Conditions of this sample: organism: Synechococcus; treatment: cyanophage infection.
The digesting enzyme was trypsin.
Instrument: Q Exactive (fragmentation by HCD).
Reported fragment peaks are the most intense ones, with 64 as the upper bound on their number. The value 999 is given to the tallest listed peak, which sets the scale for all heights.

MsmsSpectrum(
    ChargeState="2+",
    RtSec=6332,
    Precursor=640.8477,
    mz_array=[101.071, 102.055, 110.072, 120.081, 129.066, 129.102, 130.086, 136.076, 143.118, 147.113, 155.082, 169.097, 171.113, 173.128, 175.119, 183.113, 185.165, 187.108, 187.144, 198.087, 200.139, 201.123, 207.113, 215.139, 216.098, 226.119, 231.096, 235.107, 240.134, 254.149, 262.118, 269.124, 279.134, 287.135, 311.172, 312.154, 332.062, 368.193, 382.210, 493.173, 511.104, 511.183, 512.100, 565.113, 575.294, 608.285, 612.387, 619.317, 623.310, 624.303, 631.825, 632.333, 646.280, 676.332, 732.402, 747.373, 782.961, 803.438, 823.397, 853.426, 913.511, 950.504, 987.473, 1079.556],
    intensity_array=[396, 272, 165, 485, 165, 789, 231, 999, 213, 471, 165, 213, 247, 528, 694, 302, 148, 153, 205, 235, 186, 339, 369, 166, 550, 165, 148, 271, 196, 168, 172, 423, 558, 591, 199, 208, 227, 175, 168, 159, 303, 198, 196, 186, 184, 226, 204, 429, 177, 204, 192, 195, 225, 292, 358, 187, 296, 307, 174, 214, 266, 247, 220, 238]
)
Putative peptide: KGDAIQLSFSSK, 0.60; or another sequence or form, 0.40
Neutral mass: 1279.681 Da
Fragment assignments:
imm Q	101.071
imm F	120.081
y(1)-H2O	129.102
y(1)-NH3	130.086
y(1)	147.113
b(2)-NH3	169.097
prec-NH3 2+	632.333